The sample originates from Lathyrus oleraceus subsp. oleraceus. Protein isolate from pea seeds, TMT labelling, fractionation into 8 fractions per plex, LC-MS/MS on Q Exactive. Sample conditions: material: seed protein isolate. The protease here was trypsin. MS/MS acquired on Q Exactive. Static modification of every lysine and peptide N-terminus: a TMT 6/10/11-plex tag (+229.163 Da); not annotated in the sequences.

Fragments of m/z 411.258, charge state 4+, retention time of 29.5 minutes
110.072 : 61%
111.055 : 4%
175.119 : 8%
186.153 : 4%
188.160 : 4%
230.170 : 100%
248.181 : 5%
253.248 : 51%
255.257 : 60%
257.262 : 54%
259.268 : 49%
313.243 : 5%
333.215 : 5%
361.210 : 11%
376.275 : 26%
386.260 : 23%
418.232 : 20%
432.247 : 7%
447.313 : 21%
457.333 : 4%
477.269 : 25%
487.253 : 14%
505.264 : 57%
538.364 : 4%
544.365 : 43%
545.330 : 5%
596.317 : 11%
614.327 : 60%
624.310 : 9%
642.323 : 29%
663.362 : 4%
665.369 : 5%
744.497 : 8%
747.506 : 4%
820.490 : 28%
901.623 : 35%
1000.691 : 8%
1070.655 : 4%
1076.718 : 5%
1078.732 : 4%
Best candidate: MGSHVKPAK, 99%
Elemental formula: C65[13C]12H131N16[15N]3O17S
Theoretical neutral mass: 1641.0005 Da
Share of listed intensity explained: 60%
Residues the ladder does not order: none
Peak labels: intact tag (230.170), H immonium (110.072), a4 (614.327), b3 (505.264), y3 (544.365), y4 (901.623), b4 (642.323), y1 (376.275), a3 (477.269), y2 (447.313), b2 (418.232), b3-H2O (487.253), b1 (361.210), b4-H2O (624.310), y5 (1000.691), a1 (333.215), int(VK) (457.333)